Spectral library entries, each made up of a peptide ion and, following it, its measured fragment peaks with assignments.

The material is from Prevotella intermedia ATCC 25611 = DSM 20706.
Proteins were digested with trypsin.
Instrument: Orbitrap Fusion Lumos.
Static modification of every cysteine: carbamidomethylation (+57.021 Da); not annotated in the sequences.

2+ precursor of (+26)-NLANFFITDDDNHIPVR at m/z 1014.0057
113.0707 42 a1
120.0804 107 imm F
129.1021 43
136.0753 47
141.0657 40 b1
147.1124 42
175.1188 182 y1
186.0870 57 int AN
209.1279 54
226.1549 746 a2
227.1388 40
228.1343 55
234.1228 38 int NF-CO
254.1498 999 b2
262.1187 56 int NF
282.1447 41
297.1556 39
297.1918 51 a3
305.1129 64
325.1869 453 b3
333.1552 64 int ANF
354.2130 46 y3-NH3
371.2400 879 y3
379.1602 48
394.2081 57
409.1859 53 int NFF
422.2038 110 b4-NH3
439.2299 403 b4
484.3239 135 y4
541.2785 40
543.2547 46
569.2723 48 b5-NH3
586.2983 615 b5
621.3832 104 y5
647.8234 38 y11²⁺
688.3478 51
698.2382 62
716.3433 47 b6-NH3
733.3668 60 b6
735.4253 401 y6
811.3198 94
850.4520 253 y7
924.4065 53
958.3903 46
965.4787 290 y8
1080.5063 177 y9
1137.5262 39
1163.5530 45 y10-H2O
1164.5367 66 y10-NH3
1181.5531 790 y10
1181.7065 42
1276.6251 55 y11-H2O
1294.6362 559 y11
1306.6244 41
1424.6827 44 y12-NH3
1441.7047 546 y12
1451.6915 62
1544.6810 48
1588.7710 223 y13
1686.7874 48
1702.8170 244 y14
1756.8153 57 y15-NH3
1773.8513 162 y15
1784.8320 52
Certainty: probable